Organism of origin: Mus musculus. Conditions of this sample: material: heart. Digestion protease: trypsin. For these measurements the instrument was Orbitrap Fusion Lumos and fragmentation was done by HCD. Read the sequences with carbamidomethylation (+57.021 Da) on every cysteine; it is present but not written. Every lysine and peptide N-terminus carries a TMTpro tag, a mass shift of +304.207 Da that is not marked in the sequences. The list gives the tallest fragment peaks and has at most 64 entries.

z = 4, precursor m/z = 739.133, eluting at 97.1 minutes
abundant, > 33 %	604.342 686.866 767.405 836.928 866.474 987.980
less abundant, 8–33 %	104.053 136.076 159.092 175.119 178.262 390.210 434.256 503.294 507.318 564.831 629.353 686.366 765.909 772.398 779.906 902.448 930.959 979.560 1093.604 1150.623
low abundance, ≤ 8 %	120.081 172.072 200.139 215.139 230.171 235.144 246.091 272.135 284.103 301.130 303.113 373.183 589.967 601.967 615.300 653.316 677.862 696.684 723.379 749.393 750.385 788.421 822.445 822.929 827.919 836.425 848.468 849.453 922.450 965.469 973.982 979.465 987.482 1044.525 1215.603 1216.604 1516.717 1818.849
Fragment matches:
  175.119 y1 +R
  390.210 y3 +TN
  503.294 y4 +L
  604.342 y5 +T
  767.405 y6 +Y
  866.474 y7 +V
  979.560 y8 +I
  1093.604 y9 +N
  1150.623 y10 +G
  434.256 b1 +E
  507.318 b3^2 +FK
  564.831 b4^2 +D
  629.353 b5^2 +E
  686.866 b6^2 +D
  779.906 b7^2 +W
  836.928 b8^2 +N
  902.448 b9^2 +M
  930.959 b10^2 +G
  987.980 b11^2 +N
  1044.525 b12^2 +I
  272.135 y2-NH3
  373.183 y3-NH3
  749.393 y6-H2O
  750.385 y6-NH3
  848.468 y7-H2O
  849.453 y7-NH3
  677.862 b6-H2O^2
  827.919 b8-H2O^2
  922.450 b10-NH3^2
  979.465 b11-NH3^2
  172.072 internal GN
  215.139 internal TL
  246.091 internal NM
  301.130 internal WN
  303.113 internal NMG
  104.053 immonium M
  120.081 immonium F
  136.076 immonium Y
  159.092 immonium W
Shortlist:
  EFKDEDWNMGNIVYTLTNR [firm]
Modifications: only the fixed ones
Calculated monoisotopic mass: 2952.4937 Da
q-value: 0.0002
Residues the ladder does not order: F2-K3, T17-N18